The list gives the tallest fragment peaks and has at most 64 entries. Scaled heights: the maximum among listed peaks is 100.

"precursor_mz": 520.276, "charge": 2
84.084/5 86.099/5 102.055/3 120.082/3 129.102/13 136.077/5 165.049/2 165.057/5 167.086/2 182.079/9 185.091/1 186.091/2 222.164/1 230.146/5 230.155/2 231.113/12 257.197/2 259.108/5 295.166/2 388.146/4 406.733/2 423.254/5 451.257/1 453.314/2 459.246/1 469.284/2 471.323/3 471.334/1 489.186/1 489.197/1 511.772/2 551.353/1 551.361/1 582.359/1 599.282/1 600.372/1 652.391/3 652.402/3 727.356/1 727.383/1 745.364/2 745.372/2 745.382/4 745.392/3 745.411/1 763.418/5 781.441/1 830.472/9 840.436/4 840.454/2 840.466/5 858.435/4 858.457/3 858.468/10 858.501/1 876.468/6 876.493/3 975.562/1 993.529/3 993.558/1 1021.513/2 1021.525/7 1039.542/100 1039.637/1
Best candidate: [Gln->pyro-Glu]-QFETKKLY
Confidence: 99%
Alternative assignments: none found
Theoretical neutral mass: 1038.5386 Da; Cleavages seen: 6 of 7; From protein: Selenoprotein F (SELENOF, O60613); Organism: Homo sapiens; Observed mass: 1038.537 Da; Order not shown by the fragments: Q1-F2
Fragment matches:
84.084/5[?] 86.099/5[imm(L/I)] 102.055/3[imm(E)] 120.082/3[imm(F)] 129.102/13[?] 136.077/5[imm(Y)] 165.049/2[?] 165.057/5[?] 167.086/2[?] 182.079/9[y1] 185.091/1[?] 186.091/2[?] 222.164/1[?] 230.146/5[?] 230.155/2[?] 231.113/12[a2] 257.197/2[?] 259.108/5[b2] 295.166/2[y2] 388.146/4[b3] 406.733/2[?] 423.254/5[y3] 451.257/1[?] 453.314/2[?] 459.246/1[?] 469.284/2[?] 471.323/3[?] 471.334/1[?] 489.186/1[?] 489.197/1[b4] 511.772/2[parent-NH3 2+] 551.353/1[y4] 551.361/1[?] 582.359/1[?] 599.282/1[b5-H2O] 600.372/1[?] 652.391/3[?] 652.402/3[y5] 727.356/1[?] 727.383/1[b6-H2O] 745.364/2[?] 745.372/2[?] 745.382/4[?] 745.392/3[b6] 745.411/1[?] 763.418/5[?] 781.441/1[y6] 830.472/9[a7] 840.436/4[?] 840.454/2[?] 840.466/5[b7-H2O] 858.435/4[?] 858.457/3[?] 858.468/10[b7] 858.501/1[?] 876.468/6[?] 876.493/3[?] 975.562/1[?] 993.529/3[?] 993.558/1[?] 1021.513/2[?] 1021.525/7[?] 1039.542/100[parent] 1039.637/1[?]

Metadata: The material is from Homo sapiens. Recorded for this sample: strain: LCL 721.220; material: B-lymphoblast cell line; genotype: HLA-B*44:02 with tapasin; extract: MHC class I immunoaffinity purified peptides, acid eluted; fraction: 3. These are peptides measured without any protease digest. The mass spectrometer was TripleTOF 5600.